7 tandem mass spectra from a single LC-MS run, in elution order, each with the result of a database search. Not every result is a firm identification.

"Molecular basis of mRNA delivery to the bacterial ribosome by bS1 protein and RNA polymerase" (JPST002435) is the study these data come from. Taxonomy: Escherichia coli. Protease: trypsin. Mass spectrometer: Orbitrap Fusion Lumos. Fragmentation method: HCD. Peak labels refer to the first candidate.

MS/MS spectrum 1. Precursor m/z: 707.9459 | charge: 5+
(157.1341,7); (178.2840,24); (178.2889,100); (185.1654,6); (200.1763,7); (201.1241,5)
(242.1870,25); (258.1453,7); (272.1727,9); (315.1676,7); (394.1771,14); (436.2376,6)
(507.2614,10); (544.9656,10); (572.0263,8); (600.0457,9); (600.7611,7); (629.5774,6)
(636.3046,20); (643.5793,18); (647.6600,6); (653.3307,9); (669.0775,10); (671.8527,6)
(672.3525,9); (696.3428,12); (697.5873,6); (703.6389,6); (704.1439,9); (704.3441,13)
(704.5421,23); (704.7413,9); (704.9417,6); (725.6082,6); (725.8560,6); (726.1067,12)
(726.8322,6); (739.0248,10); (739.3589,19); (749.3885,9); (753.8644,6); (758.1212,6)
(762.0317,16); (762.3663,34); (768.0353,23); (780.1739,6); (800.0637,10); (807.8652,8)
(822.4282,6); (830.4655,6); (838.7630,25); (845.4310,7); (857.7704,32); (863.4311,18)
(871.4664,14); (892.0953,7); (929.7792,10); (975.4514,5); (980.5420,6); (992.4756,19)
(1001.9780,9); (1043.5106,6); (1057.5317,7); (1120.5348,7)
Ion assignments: 394.1771 y(3) +C[+57.0215]SK, 507.2614 y(4) +I, 636.3046 y(5) +E, 749.3885 y(6) +I, 863.4311 y(7) +N, 992.4756 y(8) +E, 1120.5348 y(9) +Q, 1043.5106 b(19)++, 739.0248 b(20)+++ +E, 768.0353 b(21)+++ +S, 975.4514 y(8)-NH3, 696.3428 b(7)-NH3, 704.1439 parent-H2O^5, 704.3441 parent-NH3^5, 704.5421 parent-NH3^5 isotope, 704.7413 parent-NH3^5 2nd isotope, 704.9417 parent-NH3^5 3rd isotope, 739.3589 b(20)+++ isotope
Match: HFAATGKPLFSSHM[+15.9949]IDLSEESLQENIEIC[+57.0215]SK via the M+1 peak (highly likely, 85%); or something unlisted (less likely, 15%)

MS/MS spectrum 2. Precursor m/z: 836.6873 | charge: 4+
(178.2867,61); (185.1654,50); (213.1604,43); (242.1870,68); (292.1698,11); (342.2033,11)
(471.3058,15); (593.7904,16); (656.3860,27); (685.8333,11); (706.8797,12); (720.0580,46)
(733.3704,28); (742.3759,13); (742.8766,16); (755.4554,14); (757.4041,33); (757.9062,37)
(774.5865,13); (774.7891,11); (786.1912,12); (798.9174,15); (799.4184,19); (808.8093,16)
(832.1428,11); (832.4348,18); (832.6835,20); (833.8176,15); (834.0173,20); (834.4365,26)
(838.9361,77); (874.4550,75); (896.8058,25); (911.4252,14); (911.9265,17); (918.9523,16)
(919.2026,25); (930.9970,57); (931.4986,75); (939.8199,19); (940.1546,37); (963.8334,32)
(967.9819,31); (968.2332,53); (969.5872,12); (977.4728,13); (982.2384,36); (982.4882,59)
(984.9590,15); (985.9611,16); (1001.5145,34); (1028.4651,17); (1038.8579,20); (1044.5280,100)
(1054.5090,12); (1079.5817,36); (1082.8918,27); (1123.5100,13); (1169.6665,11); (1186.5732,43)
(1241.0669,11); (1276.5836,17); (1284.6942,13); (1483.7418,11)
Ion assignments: 471.3058 y(4), 656.3860 y(6) +GQ, 755.4554 y(7) +V, 969.5872 y(9) +TL, 1169.6665 y(11) +GE[+14.0157], 1284.6942 y(12) +D, 706.8797 y(13)++ +Q, 757.4041 y(14)++ +T, 838.9361 y(15)++ +Y, 874.4550 y(16)++ +A, 930.9970 y(17)++ +I, 1079.5817 y(20)++ +PSI, 720.0580 y(20)+++, 896.8058 y(25)+++, 939.8199 y(26)+++ +E, 1001.5145 y(28)+++ +NA, 1044.5280 y(29)+++ +E, 213.1604 b(2) +VL, 342.2033 b(3) +E, 1186.5732 b(11), 593.7904 b(11)++, 685.8333 b(13)++ +PS, 1483.7418 b(14) +I, 742.3759 b(14)++, 798.9174 b(15)++ +I, 834.4365 b(16)++ +A, 733.3704 b(14)-H2O++, 185.1654 a(2), 832.4348 parent-NH3++++, 742.8766 b(14)++ isotope, 757.9062 y(14)++ isotope, 799.4184 b(15)++ isotope, 832.6835 parent-NH3++++ isotope, 931.4986 y(17)++ isotope, 940.1546 y(26)+++ isotope
Match: VLENAEGDRTTPSIIAYTQDGE[+14.0157]TLVGQPAKR (highly likely, 85%); or something unlisted (less likely, 15%)

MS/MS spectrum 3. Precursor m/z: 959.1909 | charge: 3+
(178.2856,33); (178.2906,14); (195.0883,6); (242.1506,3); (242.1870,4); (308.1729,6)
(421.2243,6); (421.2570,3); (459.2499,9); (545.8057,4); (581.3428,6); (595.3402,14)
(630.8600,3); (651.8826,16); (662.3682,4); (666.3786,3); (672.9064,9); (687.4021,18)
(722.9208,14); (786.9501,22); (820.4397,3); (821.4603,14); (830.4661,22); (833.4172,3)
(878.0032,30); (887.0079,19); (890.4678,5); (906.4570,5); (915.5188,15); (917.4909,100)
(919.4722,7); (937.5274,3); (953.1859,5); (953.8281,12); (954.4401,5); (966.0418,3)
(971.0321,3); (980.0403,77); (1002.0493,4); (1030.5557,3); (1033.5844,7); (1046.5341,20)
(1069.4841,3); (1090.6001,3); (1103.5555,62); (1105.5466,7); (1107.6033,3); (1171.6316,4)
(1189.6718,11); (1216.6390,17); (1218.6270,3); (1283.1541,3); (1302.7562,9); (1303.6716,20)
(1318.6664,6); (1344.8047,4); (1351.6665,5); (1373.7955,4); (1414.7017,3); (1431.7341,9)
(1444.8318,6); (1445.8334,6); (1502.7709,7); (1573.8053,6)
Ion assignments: 421.2243 y(3) +TMR[+14.0157], 662.3682 y(5) +QL, 820.4397 y(7) +GT, 917.4909 y(8) +P, 459.2499 y(8)++, 1046.5341 y(9) +E, 1103.5555 y(10) +G, 1216.6390 y(11) +I, 1303.6716 y(12) +S, 1431.7341 y(13) +Q, 1502.7709 y(14) +A, 1573.8053 y(15) +A, 195.0883 b(2) +GH, 308.1729 b(3) +I, 421.2570 b(4) +I, 1033.5844 b(10), 1090.6001 b(11) +G, 545.8057 b(11)++, 1189.6718 b(12) +V, 595.3402 b(12)++, 1302.7562 b(13) +I, 651.8826 b(13)++, 1373.7955 b(14) +A, 687.4021 b(14)++, 1444.8318 b(15) +A, 722.9208 b(15)++, 786.9501 b(16)++ +Q, 830.4661 b(17)++ +S, 887.0079 b(18)++ +I, 915.5188 b(19)++ +G, 980.0403 b(20)++ +E, 1107.6033 b(23)++ +PGT, 1171.6316 b(24)++ +Q, 1414.7017 y(13)-NH3, 821.4603 b(17)-H2O++, 878.0032 b(18)-H2O++, 971.0321 b(20)-H2O++, 953.1859 parent-H2O+++, 242.1506 QL internal, 1445.8334 b(15) isotope
Match: GHIINKGEAIGVIAAQSIGEPGTQLTMR[+14.0157] (highly likely, 85%); or something unlisted (less likely, 15%)

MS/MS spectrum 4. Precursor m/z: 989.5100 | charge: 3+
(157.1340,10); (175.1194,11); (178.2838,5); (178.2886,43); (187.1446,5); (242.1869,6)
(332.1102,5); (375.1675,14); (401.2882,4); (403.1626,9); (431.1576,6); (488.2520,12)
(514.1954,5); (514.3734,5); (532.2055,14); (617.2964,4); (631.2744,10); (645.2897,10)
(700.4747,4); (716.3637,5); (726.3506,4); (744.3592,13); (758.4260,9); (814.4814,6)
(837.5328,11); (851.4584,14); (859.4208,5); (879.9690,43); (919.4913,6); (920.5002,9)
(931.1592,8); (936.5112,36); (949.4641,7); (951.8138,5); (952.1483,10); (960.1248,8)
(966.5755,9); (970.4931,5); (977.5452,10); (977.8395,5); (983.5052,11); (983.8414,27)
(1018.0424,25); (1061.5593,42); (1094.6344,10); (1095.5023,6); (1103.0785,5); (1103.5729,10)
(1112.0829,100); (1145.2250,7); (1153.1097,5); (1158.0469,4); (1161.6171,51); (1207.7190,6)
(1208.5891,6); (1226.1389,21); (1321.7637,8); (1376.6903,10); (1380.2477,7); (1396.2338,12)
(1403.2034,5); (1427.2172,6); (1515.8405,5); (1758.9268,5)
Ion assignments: 175.1194 y(1) +R, 401.2882 y(3) +LI, 514.3734 y(4) +I, 700.4747 y(6) +SV, 837.5328 y(7) +H, 966.5755 y(8) +E, 1094.6344 y(9) +Q, 1207.7190 y(10) +L, 1321.7637 y(11) +N, 1515.8405 y(13) +GH, 758.4260 y(13)++, 851.4584 y(15)++ +GE, 1758.9268 y(16) +G, 879.9690 y(16)++, 936.5112 y(17)++ +I, 1018.0424 y(18)++ +Y, 1061.5593 y(19)++ +S, 1112.0829 y(20)++ +T, 1161.6171 y(21)++ +V, 1226.1389 y(22)++ +E, 1376.6903 y(25)++ +N[-17.0265]GF, 1427.2172 y(26)++ +T, 951.8138 y(26)+++, 645.2897 b(6), 744.3592 b(7) +V, 1095.5023 b(10) +TSY, 1208.5891 b(11) +I, 1103.0785 y(20)-H2O++, 1103.5729 y(20)-NH3++, 1153.1097 y(21)-NH3++, 726.3506 b(7)-H2O, 187.1446 a(2), 617.2964 a(6), 716.3637 a(7), 983.5052 parent-H2O+++, 983.8414 parent-NH3+++, 403.1626 TN[-17.0265]GF internal, 431.1576 N[-17.0265]GFE internal, 952.1483 y(26)+++ isotope
Match: LTN[-17.0265]GFEVTSYIGGEGHNLQEHSVILIR (more likely than not, 70%); or something unlisted (less likely, 30%)

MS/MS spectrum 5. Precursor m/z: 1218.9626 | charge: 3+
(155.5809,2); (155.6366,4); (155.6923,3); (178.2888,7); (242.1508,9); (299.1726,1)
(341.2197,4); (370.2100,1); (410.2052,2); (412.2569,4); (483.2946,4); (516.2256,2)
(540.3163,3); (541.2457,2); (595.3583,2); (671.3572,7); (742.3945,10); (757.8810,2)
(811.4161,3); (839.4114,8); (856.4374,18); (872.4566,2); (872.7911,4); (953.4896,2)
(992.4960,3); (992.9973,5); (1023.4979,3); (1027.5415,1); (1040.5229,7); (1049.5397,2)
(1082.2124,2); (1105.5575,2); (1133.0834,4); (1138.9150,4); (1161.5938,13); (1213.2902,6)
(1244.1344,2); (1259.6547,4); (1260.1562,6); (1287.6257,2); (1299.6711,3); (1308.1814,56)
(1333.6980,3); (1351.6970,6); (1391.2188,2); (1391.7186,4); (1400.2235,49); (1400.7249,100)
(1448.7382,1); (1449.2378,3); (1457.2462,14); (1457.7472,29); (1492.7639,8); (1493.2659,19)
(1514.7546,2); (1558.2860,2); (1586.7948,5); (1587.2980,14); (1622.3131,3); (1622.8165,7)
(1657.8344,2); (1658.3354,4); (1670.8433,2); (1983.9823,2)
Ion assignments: 1027.5415 y(8), 1287.6257 y(10) +ME, 1514.7546 y(12) +NI, 757.8810 y(12)++, 1670.8433 y(14) +GV, 1983.9823 y(17) +GQQ, 992.4960 y(17)++, 1133.0834 y(20)++ +PAL, 1161.5938 y(21)++ +G, 1259.6547 y(23)++ +PV, 1308.1814 y(24)++ +P, 1351.6970 y(25)++ +S, 1400.2235 y(26)++ +P, 1457.2462 y(27)++ +N, 1492.7639 y(28)++ +A, 1558.2860 y(29)++ +M, 1586.7948 y(30)++ +G, 1622.3131 y(31)++ +A, 1657.8344 y(32)++ +A, 1105.5575 y(32)+++, 242.1508 b(2) +LQ, 341.2197 b(3) +V, 412.2569 b(4) +A, 483.2946 b(5) +A, 540.3163 b(6) +G, 671.3572 b(7) +M, 742.3945 b(8) +A, 856.4374 b(9) +N, 953.4896 b(10) +P, 1040.5229 b(11) +S, 1333.6980 b(14) +PPV, 1299.6711 y(24)-NH3++, 1391.2188 y(26)-H2O++, 1391.7186 y(26)-NH3++, 1448.7382 y(27)-NH3++, 839.4114 b(9)-NH3, 1023.4979 b(11)-NH3, 1213.2902 parent-NH3+++, 299.1726 QVA internal, 370.2100 QVAA internal, 992.9973 y(17)++ isotope, 1260.1562 y(23)++ isotope, 1400.7249 y(26)++ isotope, 1449.2378 y(27)-NH3++ isotope, 1457.7472 y(27)++ isotope, 1493.2659 y(28)++ isotope, 1587.2980 y(30)++ isotope, 1622.8165 y(31)++ isotope, 1658.3354 y(32)++ isotope
Match: LQVAAGMANPSPPVGPALGQQGVNIMEFC[+57.0215]K[+42.0470]AFNAK (more likely than not, 75%); or LQVAAGMANPSPPVGPALGQQGVNIMEFC[+57.0215]KAFNAK[+42.0470] (less likely, 5%); or something unlisted (less likely, 20%)
The doubt is over which residue is modified.

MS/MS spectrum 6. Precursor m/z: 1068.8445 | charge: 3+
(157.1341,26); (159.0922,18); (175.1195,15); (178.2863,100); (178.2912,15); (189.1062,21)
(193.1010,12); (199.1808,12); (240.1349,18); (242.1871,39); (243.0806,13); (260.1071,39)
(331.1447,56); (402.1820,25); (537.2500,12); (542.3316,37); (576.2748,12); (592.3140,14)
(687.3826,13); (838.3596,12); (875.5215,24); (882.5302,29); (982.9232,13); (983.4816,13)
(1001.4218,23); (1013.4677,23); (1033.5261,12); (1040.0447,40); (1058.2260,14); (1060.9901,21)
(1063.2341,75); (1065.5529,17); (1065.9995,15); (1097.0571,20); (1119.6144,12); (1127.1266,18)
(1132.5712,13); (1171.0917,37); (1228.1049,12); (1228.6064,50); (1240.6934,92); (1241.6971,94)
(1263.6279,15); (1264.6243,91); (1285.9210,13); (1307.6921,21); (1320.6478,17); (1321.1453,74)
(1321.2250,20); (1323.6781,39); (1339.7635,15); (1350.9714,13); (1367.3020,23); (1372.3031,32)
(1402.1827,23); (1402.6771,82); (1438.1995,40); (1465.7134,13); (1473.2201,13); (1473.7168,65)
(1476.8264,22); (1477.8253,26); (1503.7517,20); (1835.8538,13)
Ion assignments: 175.1195 y(1) +R, 687.3826 y(6), 1240.6934 y(11), 1339.7635 y(12) +V, 1476.8264 y(13) +H, 1097.0571 y(20)++, 1228.1049 y(22)++ +DF, 1263.6279 y(23)++ +A, 1320.6478 y(24)++ +N, 1402.1827 y(25)++ +Y, 1473.2201 y(27)++ +AA, 260.1071 b(2) +VC[+57.0215], 331.1447 b(3) +A, 402.1820 b(4) +A, 982.9232 b(18)++, 1241.6971 y(11) isotope, 1477.8253 y(13) isotope
Match: VC[+57.0215]AAYNADFDGDQMAVHVPLTLEAQLEAR (highly likely, 90%)

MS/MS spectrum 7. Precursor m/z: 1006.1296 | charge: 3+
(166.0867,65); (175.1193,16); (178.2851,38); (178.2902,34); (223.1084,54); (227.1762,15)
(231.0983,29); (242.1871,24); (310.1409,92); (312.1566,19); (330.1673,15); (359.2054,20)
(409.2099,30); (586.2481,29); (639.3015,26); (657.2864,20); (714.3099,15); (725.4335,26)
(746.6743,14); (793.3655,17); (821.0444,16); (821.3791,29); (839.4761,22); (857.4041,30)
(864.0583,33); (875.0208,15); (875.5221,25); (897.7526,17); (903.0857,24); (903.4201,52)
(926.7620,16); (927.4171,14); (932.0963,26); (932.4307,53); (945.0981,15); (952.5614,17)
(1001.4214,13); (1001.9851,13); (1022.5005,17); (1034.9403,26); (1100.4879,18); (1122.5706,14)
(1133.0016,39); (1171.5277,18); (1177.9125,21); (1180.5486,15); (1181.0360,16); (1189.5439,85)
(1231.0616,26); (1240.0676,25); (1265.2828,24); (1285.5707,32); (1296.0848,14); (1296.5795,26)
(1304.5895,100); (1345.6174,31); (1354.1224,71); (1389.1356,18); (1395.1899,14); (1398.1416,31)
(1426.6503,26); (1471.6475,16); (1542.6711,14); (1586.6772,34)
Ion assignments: 166.0867 y(1) +F, 223.1084 y(2) +G, 310.1409 y(3) +S, 409.2099 y(4) +V, 639.3015 y(6) +TE, 1180.5486 y(22)++, 586.2481 b(6), 657.2864 b(7) +A, 714.3099 b(8) +G, 1001.4214 b(11) +GET, 1100.4879 b(12) +V, 1171.5277 b(13) +A, 1285.5707 b(14) +N, 1471.6475 b(15) +W, 1586.6772 b(16) +D, 1034.9403 b(20)++, 1133.0016 b(22)++ +PV, 1189.5439 b(23)++ +I, 1240.0676 b(24)++ +T, 1304.5895 b(25)++ +E, 1354.1224 b(26)++ +V, 857.4041 y(15)-H2O++, 1181.0360 b(23)-NH3++, 1231.0616 b(24)-H2O++, 1296.0848 b(25)-NH3++, 1345.6174 b(26)-NH3++, 1389.1356 b(27)-NH3++, 231.0983 ET internal, 312.1566 ETV-H2O internal, 330.1673 ETV internal, 1296.5795 b(25)-NH3++ isotope
Match: GDGEQVAGGETVANWDPHTM[+15.9949]PVITEVSGF (highly likely, 95%)